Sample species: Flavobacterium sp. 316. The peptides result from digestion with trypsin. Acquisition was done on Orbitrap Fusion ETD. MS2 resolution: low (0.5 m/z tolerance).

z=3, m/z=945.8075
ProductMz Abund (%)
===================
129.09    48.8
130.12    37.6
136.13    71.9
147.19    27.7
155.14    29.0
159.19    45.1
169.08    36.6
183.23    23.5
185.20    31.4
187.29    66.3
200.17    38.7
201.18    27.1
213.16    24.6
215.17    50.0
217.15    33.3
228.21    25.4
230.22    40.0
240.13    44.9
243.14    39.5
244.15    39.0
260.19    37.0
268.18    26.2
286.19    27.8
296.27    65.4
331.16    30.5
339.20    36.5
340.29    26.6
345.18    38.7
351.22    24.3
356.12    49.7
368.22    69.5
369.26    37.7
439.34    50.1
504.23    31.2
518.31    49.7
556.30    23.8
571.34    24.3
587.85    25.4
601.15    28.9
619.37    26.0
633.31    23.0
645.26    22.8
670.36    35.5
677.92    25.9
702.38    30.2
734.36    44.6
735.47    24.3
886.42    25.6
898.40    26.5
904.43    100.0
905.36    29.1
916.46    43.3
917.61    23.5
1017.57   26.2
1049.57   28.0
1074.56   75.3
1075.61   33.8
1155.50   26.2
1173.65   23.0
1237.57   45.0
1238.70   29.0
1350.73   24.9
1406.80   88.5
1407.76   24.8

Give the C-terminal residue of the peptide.
K (lysine).

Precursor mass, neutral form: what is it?
Neutral mass: 2834.401 Da; formula: (m/z − 1.00728) × 3.

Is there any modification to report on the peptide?
No, none.

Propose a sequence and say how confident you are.
TITQDQTQPAAQAMLYGIGLTEEDLK (0.99)

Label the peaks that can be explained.
129.09 is y1-H2O, 136.13 is imm(Y), 147.19 is y1, 187.29 is a2, 215.17 is b2, 260.19 is y2, 504.23 is y4, 619.37 is y11 2+, 633.31 is y5, 677.92 is b13 2+, 734.36 is y6, 735.47 is y6 isotope, 886.42 is y8-H2O, 898.40 is b8-H2O, 904.43 is y8, 905.36 is y8 isotope, 916.46 is b8, 917.61 is b8 isotope, 1017.57 is y9, 1074.56 is y10, 1075.61 is y10 isotope, 1155.50 is b11, 1237.57 is y11, 1238.70 is y11 isotope, 1350.73 is y12

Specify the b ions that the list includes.
b2, b8, b11 and b13.

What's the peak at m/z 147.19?
The ion y1 accounts for m/z 147.19: the last residue (K), charge 1+.

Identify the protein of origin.
Dihydroxy-acid dehydratase (ilvD, A0AAC9D341, Flavobacterium anhuiense), residues 9 to 34.